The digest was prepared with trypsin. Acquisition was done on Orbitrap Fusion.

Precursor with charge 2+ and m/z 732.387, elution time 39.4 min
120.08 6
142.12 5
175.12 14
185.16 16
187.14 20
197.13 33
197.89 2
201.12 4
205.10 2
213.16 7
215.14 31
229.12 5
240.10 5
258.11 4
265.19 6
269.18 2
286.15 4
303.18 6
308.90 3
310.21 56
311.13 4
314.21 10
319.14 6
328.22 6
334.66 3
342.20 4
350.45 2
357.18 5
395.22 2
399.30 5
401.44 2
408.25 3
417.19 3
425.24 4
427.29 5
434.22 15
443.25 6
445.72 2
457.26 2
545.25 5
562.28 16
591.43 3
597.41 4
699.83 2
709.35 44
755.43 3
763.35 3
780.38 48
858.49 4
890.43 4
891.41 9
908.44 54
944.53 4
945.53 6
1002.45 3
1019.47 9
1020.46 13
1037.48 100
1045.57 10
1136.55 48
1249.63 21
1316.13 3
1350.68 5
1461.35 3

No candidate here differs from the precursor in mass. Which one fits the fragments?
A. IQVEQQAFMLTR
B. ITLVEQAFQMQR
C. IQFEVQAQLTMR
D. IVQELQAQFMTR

B - ITLVEQAFQMQR. b and y ion matches: 3 for A, 15 for B, 2 for C and 4 for D.

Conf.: 99%
Assigned peaks: 120.08 (imm F), 175.12 (y1), 185.16 (int. LV-CO), 187.14 (a2), 197.13 (b2-H2O), 201.12 (int. VE-CO), 213.16 (int. LV), 215.14 (b2), 229.12 (int. VE), 240.10 (int. EQ-H2O), 258.11 (int. EQ), 286.15 (y2-NH3), 303.18 (y2), 310.21 (b3-H2O), 314.21 (int. TLV), 328.22 (b3), 342.20 (int. LVE), 357.18 (int. VEQ), 399.30 (a4), 417.19 (y3-NH3), 427.29 (b4), 434.22 (y3), 443.25 (int. TLVE), 545.25 (y4-NH3), 562.28 (y4), 709.35 (y5), 755.43 (b7), 763.35 (y6-NH3), 780.38 (y6), 891.41 (y7-NH3), 908.44 (y7), 1019.47 (y8-H2O), 1020.46 (y8-NH3), 1037.48 (y8), 1136.55 (y9), 1249.63 (y10), 1350.68 (y11)